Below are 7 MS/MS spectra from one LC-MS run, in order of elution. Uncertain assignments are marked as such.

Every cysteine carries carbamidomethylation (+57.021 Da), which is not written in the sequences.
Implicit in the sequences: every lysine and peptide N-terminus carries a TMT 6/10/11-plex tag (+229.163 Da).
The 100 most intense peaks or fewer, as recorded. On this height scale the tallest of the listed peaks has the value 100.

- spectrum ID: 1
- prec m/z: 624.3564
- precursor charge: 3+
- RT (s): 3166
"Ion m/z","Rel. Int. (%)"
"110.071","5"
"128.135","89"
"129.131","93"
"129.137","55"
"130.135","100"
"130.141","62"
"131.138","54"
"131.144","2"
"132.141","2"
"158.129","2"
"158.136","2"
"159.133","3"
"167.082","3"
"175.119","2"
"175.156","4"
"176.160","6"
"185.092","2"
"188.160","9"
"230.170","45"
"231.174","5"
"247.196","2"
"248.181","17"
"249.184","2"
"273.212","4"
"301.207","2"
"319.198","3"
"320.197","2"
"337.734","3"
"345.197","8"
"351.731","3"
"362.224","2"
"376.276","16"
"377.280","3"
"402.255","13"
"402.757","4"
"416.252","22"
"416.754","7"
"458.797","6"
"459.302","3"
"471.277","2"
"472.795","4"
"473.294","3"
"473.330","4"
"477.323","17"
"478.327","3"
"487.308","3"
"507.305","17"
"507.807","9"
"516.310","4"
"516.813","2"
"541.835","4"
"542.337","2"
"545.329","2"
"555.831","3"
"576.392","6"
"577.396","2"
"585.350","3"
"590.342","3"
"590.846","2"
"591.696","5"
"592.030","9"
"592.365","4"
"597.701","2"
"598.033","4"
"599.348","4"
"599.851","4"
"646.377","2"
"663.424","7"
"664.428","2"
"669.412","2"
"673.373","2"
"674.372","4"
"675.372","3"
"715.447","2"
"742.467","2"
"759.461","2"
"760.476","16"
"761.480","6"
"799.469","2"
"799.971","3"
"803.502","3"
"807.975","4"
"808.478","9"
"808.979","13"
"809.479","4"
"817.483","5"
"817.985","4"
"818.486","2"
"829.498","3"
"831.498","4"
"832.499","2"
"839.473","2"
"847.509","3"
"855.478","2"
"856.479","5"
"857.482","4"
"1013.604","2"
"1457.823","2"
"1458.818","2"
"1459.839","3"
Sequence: DKEIS(+79.97)PSVTK
Posterior probability: 99%
Precursor error: +2.8 ppm
Peak labels: 130.14 -> tag reporter | 129.13 -> tag reporter | 128.14 -> tag reporter | 130.14 -> tag reporter | 129.14 -> tag reporter | 131.14 -> tag reporter | 230.17 -> tag ion | 416.25 -> b3++ | 477.32 -> y2+ | 507.31 -> b5-H3PO4++ | 376.28 -> y1+ | 760.48 -> y5+ | 507.81 -> b5-H3PO4++ isotope | 592.03 -> parent-H3PO4+++ isotope | 345.20 -> b1+ | 416.75 -> b3++ isotope | 663.42 -> y4+ | 761.48 -> y5+ isotope | 576.39 -> y3+ | 591.70 -> parent-H3PO4+++ | 231.17 -> tag ion isotope | 831.50 -> b3+ | 472.80 -> b4++ | 592.37 -> parent-H3PO4+++ 2nd isotope | 599.35 -> b7-H3PO4++ | 599.85 -> b7-H3PO4++ isotope | 555.83 -> b6-H3PO4++ | 473.29 -> b4++ isotope | 351.73 -> b2++ | 478.33 -> y2+ isotope | 377.28 -> y1+ isotope | 829.50 -> y6-H3PO4+ | 803.50 -> a3+ | 131.14 -> tag reporter | 664.43 -> y4+ isotope | 832.50 -> b3+ isotope | 742.47 -> y5-H2O+ | 132.14 -> tag reporter isotope | 1013.60 -> b5-H3PO4+ | 577.40 -> y3+ isotope

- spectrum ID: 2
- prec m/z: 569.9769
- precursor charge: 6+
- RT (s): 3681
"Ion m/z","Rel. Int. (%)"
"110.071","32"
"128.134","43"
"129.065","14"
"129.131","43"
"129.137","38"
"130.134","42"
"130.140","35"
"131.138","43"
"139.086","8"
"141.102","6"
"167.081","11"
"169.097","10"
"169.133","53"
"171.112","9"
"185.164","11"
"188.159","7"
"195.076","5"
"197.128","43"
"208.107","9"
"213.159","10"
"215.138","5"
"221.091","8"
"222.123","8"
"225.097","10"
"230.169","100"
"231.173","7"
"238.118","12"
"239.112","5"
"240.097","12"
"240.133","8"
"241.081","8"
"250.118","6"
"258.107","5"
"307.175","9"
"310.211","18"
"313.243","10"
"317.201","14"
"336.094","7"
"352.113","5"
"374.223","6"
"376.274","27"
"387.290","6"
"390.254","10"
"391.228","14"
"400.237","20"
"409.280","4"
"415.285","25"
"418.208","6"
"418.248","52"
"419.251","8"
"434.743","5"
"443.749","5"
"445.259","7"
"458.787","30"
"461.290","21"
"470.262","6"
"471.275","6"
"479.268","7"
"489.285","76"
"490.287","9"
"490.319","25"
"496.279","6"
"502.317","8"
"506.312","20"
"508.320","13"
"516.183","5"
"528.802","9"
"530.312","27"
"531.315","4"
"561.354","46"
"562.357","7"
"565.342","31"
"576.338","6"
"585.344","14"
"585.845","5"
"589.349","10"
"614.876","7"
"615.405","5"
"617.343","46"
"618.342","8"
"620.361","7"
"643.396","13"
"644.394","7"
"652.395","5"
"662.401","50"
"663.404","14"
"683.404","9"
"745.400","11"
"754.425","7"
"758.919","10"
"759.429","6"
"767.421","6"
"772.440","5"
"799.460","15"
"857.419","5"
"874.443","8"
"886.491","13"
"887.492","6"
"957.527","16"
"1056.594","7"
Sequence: STAQQELDGKPAS(+79.97)PTPVIVASHTANK
Posterior probability: 60%
Runners-up: STAQQELDGKPASPT(+79.97)PVIVASHTANK [40%]
Peak labels for the first candidate: 230.17 -> tag ion | 489.29 -> b3+ | 169.13 -> int PV-CO | 418.25 -> b2+ | 662.40 -> y4+ | 617.34 -> b4+ | 561.35 -> y3+ | 197.13 -> int PV | 128.13 -> tag reporter | 131.14 -> tag reporter | 129.13 -> tag reporter | 130.13 -> tag reporter | 129.14 -> tag reporter | 130.14 -> tag reporter | 110.07 -> Imm-H | 530.31 -> int DGK | 376.27 -> y1+ | 490.32 -> y2+ | 415.29 -> int GK | 461.29 -> a3+ | 400.24 -> y5++ | 310.21 -> int PVI | 957.53 -> y7+ | 799.46 -> y5+ | 585.34 -> y9++ | 317.20 -> b1+ | 391.23 -> y5-H2O++ | 663.40 -> y4+ isotope | 886.49 -> y6+ | 643.40 -> int LDGK | 240.10 -> int QE-H2O | 745.40 -> b5+ | 185.16 -> int VI-CO | 589.35 -> a4+ | 169.10 -> int PA | 213.16 -> int VI | 758.92 -> b10++ | 390.25 -> a2+ | 225.10 -> int SH | 171.11 -> int VA | 683.40 -> y11++ | 528.80 -> y8++ | 490.29 -> b3+ isotope | 874.44 -> b6+ | 419.25 -> b2+ isotope | 618.34 -> b4+ isotope | 336.09 -> int PAS(+79.97) | 562.36 -> y3+ isotope | 479.27 -> y7++ | 1056.59 -> y8+ | 644.39 -> y4-H2O+ | 231.17 -> tag ion isotope | 387.29 -> int GK-CO | 576.34 -> y9-H2O++ | 471.28 -> b3-H2O+ | 141.10 -> int PA-CO | 887.49 -> y6+ isotope | 470.26 -> y7-H2O++ | 239.11 -> int HT | 434.74 -> y6-H2O++ | 258.11 -> int QE | 857.42 -> b6-NH3+ | 443.75 -> y6++ | 585.85 -> y9++ isotope | 409.28 -> int PVIV | 531.32 -> int DGK isotope

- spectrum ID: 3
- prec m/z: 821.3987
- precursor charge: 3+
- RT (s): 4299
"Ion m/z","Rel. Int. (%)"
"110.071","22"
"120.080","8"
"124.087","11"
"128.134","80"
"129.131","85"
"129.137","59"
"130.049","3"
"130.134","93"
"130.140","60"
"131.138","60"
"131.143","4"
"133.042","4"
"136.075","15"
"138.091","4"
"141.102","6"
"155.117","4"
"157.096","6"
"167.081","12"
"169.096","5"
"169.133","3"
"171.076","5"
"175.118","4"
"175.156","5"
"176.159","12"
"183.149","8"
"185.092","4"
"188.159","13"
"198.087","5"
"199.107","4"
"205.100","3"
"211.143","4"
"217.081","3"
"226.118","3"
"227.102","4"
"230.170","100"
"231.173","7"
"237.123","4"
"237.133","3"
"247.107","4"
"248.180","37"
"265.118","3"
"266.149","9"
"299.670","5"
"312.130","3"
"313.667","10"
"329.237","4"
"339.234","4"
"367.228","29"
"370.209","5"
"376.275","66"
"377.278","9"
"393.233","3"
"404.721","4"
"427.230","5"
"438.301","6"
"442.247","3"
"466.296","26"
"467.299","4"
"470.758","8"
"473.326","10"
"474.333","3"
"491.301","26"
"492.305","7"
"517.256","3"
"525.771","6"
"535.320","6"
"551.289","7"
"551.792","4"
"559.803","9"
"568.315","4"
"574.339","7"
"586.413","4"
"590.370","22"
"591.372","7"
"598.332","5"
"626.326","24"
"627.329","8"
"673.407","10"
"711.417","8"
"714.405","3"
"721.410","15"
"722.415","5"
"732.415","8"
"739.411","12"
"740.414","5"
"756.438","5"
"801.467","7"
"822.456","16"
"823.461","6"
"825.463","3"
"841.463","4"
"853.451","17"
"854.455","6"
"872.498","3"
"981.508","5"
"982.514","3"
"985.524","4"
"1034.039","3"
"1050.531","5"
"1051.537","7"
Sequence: HVCLNQS(+79.97)IDTYTMVDK
Posterior probability: 99%
Precursor error: -1.8 ppm
Peak labels: 230.17 -> tag ion | 130.13 -> tag reporter | 129.13 -> tag reporter | 128.13 -> tag reporter | 376.28 -> y1+ | 130.14 -> tag reporter | 131.14 -> tag reporter | 129.14 -> tag reporter | 367.23 -> b1+ | 466.30 -> b2+ | 491.30 -> y2+ | 626.33 -> b3+ | 110.07 -> Imm-H | 590.37 -> y3+ | 853.45 -> b5+ | 136.08 -> Imm-Y | 721.41 -> y4+ | 739.41 -> b4+ | 313.67 -> b3++ | 377.28 -> y1+ isotope | 627.33 -> b3+ isotope | 711.42 -> a4+ | 231.17 -> tag ion isotope | 591.37 -> y3+ isotope | 492.31 -> y2+ isotope | 525.77 -> b7-H3PO4++ | 438.30 -> a2+ | 854.46 -> b5+ isotope | 427.23 -> b5++ | 598.33 -> a3+ | 740.41 -> b4+ isotope | 722.42 -> y4+ isotope | 1050.53 -> b7-H3PO4+ | 981.51 -> b6+ | 370.21 -> b4++ | 131.14 -> tag reporter | 133.04 -> Imm-C(cam) | 985.52 -> y6+ | 339.23 -> a1+ | 467.30 -> b2+ isotope | 247.11 -> int TY-H2O | 237.12 -> int TY-CO | 825.46 -> a5+ | 265.12 -> int TY | 217.08 -> int DT | 982.51 -> b6+ isotope

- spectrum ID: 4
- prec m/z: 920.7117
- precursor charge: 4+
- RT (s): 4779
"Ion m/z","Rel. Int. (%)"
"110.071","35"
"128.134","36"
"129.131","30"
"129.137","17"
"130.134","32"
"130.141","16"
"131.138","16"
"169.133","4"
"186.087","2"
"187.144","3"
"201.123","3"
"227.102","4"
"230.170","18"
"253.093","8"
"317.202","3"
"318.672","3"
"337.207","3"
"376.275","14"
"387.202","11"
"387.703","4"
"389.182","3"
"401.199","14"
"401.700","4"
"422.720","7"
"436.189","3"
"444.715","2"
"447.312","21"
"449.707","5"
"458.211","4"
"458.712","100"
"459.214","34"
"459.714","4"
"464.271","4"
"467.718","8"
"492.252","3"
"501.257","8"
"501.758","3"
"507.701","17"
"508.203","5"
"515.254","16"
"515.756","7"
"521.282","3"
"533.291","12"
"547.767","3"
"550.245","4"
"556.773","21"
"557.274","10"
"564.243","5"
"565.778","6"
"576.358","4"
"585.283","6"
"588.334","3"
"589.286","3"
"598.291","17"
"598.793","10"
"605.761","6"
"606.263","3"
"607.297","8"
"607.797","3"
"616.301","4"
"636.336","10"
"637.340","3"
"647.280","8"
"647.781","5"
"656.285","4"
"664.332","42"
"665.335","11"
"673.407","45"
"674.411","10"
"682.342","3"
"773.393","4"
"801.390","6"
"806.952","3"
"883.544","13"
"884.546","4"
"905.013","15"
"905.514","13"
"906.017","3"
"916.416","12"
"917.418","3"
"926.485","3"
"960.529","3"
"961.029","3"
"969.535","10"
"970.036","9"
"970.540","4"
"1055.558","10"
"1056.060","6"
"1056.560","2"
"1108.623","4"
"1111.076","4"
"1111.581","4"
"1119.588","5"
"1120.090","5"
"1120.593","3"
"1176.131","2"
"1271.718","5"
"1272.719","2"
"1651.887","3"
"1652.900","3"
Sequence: SFS(+79.97)MHDLTTIQGDEPVGQRPYQPLPEAK
Posterior probability: 98%
Precursor error: +0.5 ppm
Peak labels: 458.71 -> b6-H3PO4++ | 673.41 -> y4+ | 664.33 -> b4-H3PO4+ | 128.13 -> tag reporter | 110.07 -> Imm-H | 459.21 -> b6-H3PO4++ isotope | 130.13 -> tag reporter | 129.13 -> tag reporter | 447.31 -> y2+ | 230.17 -> tag ion | 129.14 -> tag reporter | 507.70 -> b6++ | 515.25 -> b7-H3PO4++ | 130.14 -> tag reporter | 131.14 -> tag reporter | 905.01 -> y14++ | 401.20 -> b5-H3PO4++ | 376.28 -> y1+ | 905.51 -> y14++ isotope | 883.54 -> y6+ | 533.29 -> b3-H3PO4+ | 916.42 -> b6-H3PO4+ | 665.34 -> b4-H3PO4+ isotope | 674.41 -> y4+ isotope | 969.54 -> y15++ | 1055.56 -> y17++ | 970.04 -> y15++ isotope | 253.09 -> int HD | 515.76 -> b7-H3PO4++ isotope | 605.76 -> b8-H2O++ | 565.78 -> b8-H3PO4++ | 1056.06 -> y17++ isotope | 801.39 -> b5-H3PO4+ | 508.20 -> b6++ isotope | 564.24 -> b7++ | 1271.72 -> y9+ | 1120.09 -> y18++ isotope | 1119.59 -> y18++ | 401.70 -> b5-H3PO4++ isotope | 1111.08 -> y18-NH3++ | 464.27 -> b2+ | 459.71 -> b6-H3PO4++ 2nd isotope | 576.36 -> y3+ | 616.30 -> b9-H3PO4++ | 1111.58 -> y18-NH3++ isotope | 884.55 -> y6+ isotope | 227.10 -> int EP | 970.54 -> y15++ 2nd isotope | 656.29 -> b9-H2O++ | 389.18 -> int PYQ | 917.42 -> b6-H3PO4+ isotope | 317.20 -> b1+ | 806.95 -> y12++ | 906.02 -> y14++ 2nd isotope | 960.53 -> y15-H2O++ | 337.21 -> y4++ | 1120.59 -> y18++ 2nd isotope | 606.26 -> b8-H2O++ isotope | 961.03 -> y15-H2O++ isotope | 1176.13 -> y19++ | 1056.56 -> y17++ 2nd isotope | 1272.72 -> y9+ isotope | 186.09 -> int QG

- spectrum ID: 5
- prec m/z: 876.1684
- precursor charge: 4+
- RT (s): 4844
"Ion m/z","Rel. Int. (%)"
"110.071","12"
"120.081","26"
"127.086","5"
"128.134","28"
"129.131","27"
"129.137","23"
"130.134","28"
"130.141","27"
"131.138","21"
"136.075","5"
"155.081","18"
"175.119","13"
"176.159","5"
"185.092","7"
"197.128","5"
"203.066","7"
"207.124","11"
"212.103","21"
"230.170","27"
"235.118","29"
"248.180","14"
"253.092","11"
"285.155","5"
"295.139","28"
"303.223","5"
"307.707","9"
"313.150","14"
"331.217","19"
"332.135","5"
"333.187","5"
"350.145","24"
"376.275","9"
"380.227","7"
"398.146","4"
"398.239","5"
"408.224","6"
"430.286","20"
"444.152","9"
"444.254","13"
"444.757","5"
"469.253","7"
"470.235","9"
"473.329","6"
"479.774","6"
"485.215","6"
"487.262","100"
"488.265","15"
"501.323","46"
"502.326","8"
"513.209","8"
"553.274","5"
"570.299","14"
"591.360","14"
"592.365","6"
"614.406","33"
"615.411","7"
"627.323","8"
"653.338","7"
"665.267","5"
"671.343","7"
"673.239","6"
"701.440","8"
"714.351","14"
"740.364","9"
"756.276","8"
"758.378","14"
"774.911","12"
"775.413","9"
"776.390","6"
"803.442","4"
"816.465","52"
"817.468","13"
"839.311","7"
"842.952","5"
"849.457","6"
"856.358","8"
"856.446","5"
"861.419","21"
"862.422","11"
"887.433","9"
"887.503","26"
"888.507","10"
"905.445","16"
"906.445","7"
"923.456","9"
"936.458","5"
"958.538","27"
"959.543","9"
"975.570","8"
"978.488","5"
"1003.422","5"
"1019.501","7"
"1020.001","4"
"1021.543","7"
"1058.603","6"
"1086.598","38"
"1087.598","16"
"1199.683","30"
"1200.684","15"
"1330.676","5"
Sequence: TVAISDAAQLPHDYCTTPGGTLFSTT(+79.97)PGGTR
Posterior probability: 98%
Precursor error: -1.2 ppm
Peak labels: 487.26 -> y5+ | 816.47 -> b6+ | 501.32 -> b3+ | 1086.60 -> b9+ | 614.41 -> b4+ | 1199.68 -> b10+ | 235.12 -> int PH | 130.13 -> tag reporter | 128.13 -> tag reporter | 129.13 -> tag reporter | 230.17 -> tag ion | 130.14 -> tag reporter | 958.54 -> b8+ | 120.08 -> Imm-F | 887.50 -> b7+ | 350.15 -> int PHD | 129.14 -> tag reporter | 131.14 -> tag reporter | 212.10 -> int PGG | 430.29 -> b2+ | 331.22 -> b1+ | 155.08 -> int PG | 1087.60 -> b9+ isotope | 905.45 -> y9-H3PO4+ | 488.27 -> y5+ isotope | 1200.68 -> b10+ isotope | 313.15 -> int TPGG | 570.30 -> y6-H3PO4+ | 758.38 -> y8-H3PO4+ | 175.12 -> y1+ | 817.47 -> b6+ isotope | 774.91 -> b13++ | 110.07 -> Imm-H | 253.09 -> int HD | 207.12 -> int PH-CO | 888.51 -> b7+ isotope | 470.24 -> y5-NH3+ | 959.54 -> b8+ isotope | 775.41 -> b13++ isotope | 513.21 -> int PHDY | 701.44 -> b5+ | 856.36 -> y8+ | 502.33 -> b3+ isotope | 203.07 -> int SD | 671.34 -> y7-H3PO4+ | 615.41 -> b4+ isotope | 469.25 -> y5-H2O+ | 906.45 -> y9-H3PO4+ isotope | 1058.60 -> a9+ | 673.24 -> int PHDYC | 473.33 -> a3+ | 127.09 -> int PG-CO | 856.45 -> b14++ | 303.22 -> a1+ | 936.46 -> b15++ | 1003.42 -> y9+ | 136.08 -> Imm-Y | 333.19 -> y3+ | 1330.68 -> y14-H3PO4+

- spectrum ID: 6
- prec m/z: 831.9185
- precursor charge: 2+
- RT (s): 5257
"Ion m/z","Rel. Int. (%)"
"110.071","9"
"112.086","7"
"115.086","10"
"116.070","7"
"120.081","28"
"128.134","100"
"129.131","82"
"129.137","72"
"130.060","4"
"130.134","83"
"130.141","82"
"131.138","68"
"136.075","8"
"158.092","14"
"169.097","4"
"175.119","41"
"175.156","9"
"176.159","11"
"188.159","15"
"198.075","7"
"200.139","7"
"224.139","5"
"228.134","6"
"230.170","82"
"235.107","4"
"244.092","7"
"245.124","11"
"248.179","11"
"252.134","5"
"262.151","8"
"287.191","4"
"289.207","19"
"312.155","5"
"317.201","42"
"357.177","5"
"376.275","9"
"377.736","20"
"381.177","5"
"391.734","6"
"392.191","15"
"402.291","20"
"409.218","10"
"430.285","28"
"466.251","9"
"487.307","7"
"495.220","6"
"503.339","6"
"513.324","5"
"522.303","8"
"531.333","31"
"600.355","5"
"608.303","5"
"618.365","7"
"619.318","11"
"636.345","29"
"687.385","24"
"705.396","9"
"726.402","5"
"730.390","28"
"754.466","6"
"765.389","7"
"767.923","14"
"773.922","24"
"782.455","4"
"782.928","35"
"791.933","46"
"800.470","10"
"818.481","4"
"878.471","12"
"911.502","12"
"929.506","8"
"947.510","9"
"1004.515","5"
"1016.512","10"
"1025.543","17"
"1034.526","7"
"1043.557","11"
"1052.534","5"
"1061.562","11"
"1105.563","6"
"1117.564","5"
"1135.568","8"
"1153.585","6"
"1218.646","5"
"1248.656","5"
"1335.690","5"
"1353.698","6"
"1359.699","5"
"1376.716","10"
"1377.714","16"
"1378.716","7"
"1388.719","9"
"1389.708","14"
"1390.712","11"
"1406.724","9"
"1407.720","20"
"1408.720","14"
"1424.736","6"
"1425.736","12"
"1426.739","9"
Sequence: SLTSS(+79.97)LENIFSR
Posterior probability: 95%
Precursor error: -0.2 ppm
Peak labels: 128.13 -> tag reporter | 130.13 -> tag reporter | 130.14 -> tag reporter | 129.13 -> tag reporter | 230.17 -> tag ion | 129.14 -> tag reporter | 131.14 -> tag reporter | 317.20 -> b1+ | 175.12 -> y1+ | 782.93 -> parent-H3PO4++ | 531.33 -> b3+ | 636.35 -> y5+ | 120.08 -> Imm-F | 430.29 -> b2+ | 687.39 -> b5-H3PO4+ | 402.29 -> a2+ | 289.21 -> a1+ | 392.19 -> y3-NH3+ | 158.09 -> y1-NH3+ | 878.47 -> y7+ | 1043.56 -> b8-H3PO4+ | 245.12 -> y2-NH3+ | 619.32 -> y5-NH3+ | 409.22 -> y3+ | 800.47 -> b6-H3PO4+ | 1135.57 -> y10-H3PO4+ | 262.15 -> y2+ | 929.51 -> b7-H3PO4+ | 522.30 -> y4+ | 200.14 -> int NI-CO | 244.09 -> int EN | 618.37 -> b4+ | 1034.53 -> y9-H3PO4+ | 765.39 -> y6+ | 112.09 -> Imm-R-NH3 | 228.13 -> int NI | 503.34 -> a3+ | 357.18 -> int LEN | 1248.66 -> y11-H3PO4+ | 513.32 -> b3-H2O+ | 600.36 -> b4-H2O+ | 235.11 -> int FS

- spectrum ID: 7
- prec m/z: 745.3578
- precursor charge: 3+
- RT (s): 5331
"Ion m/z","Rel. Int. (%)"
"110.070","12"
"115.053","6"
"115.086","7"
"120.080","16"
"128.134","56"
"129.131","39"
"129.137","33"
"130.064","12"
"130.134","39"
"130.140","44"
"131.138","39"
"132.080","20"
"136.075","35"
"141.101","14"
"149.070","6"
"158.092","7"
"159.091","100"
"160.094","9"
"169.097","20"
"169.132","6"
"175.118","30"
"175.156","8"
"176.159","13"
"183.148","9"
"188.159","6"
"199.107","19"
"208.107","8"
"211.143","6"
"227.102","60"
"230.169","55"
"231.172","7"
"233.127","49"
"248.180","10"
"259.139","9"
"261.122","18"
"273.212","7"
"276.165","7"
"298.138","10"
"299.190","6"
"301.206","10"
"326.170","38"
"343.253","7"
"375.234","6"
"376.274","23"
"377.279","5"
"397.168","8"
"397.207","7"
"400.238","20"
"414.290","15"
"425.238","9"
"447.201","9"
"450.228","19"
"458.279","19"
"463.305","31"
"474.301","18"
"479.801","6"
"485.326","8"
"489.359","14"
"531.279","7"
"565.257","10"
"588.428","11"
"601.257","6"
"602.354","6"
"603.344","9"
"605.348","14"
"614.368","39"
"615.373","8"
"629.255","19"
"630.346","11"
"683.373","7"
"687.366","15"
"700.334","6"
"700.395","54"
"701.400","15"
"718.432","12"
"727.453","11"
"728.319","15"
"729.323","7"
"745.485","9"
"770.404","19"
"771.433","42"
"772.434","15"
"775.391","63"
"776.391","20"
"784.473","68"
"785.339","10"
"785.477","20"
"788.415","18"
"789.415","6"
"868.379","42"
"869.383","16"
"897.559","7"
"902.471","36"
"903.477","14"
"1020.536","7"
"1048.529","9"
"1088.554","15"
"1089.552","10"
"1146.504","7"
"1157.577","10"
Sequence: S(+79.97)TMVGTPYWMAPEVVTR
Posterior probability: 85%
Runners-up: ST(+79.97)MVGTPYWMAPEVVTR [15%]
Precursor error: +0.0 ppm
Peak labels for the first candidate: 159.09 -> Imm-W | 128.13 -> tag reporter | 230.17 -> tag ion | 700.40 -> y6+ | 130.14 -> tag reporter | 868.38 -> b6-H2O+ | 771.43 -> y7+ | 130.13 -> tag reporter | 129.13 -> tag reporter | 131.14 -> tag reporter | 326.17 -> int PEV | 902.47 -> y8+ | 136.08 -> Imm-Y | 129.14 -> tag reporter | 175.12 -> y1+ | 400.24 -> b2-H3PO4+ | 629.26 -> b3+ | 788.42 -> b6-H3PO4+ | 474.30 -> y4+ | 869.38 -> b6-H2O+ isotope | 728.32 -> b4+ | 1088.55 -> y9+ | 772.43 -> y7+ isotope | 687.37 -> b5-H3PO4+ | 701.40 -> y6+ isotope | 903.48 -> y8+ isotope | 630.35 -> b4-H3PO4+ | 785.34 -> b5+ | 1089.55 -> y9+ isotope | 298.14 -> int APE | 1048.53 -> b8-H3PO4+ | 447.20 -> int PYW | 160.09 -> Imm-W isotope | 603.34 -> y5+ | 259.14 -> y2-NH3+ | 425.24 -> int PEVV | 397.17 -> b1+ | 531.28 -> b3-H3PO4+ | 729.32 -> b4+ isotope | 276.17 -> y2+ | 231.17 -> tag ion isotope | 158.09 -> y1-NH3+ | 397.21 -> int APEV | 683.37 -> y6-NH3+ | 1146.50 -> b8+ | 375.23 -> y3+ | 601.26 -> a3+ | 789.42 -> b6-H3PO4+ isotope

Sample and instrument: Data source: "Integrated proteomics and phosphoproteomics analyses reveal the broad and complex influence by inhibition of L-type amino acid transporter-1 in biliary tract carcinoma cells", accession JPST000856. The sample originates from Homo sapiens. Recorded for this sample: strain: KKU-213; material: biliary tract cancer cells; extract: IMAC phosphopeptide enrichment. The digesting enzyme was trypsin. Spectra were acquired on Q Exactive.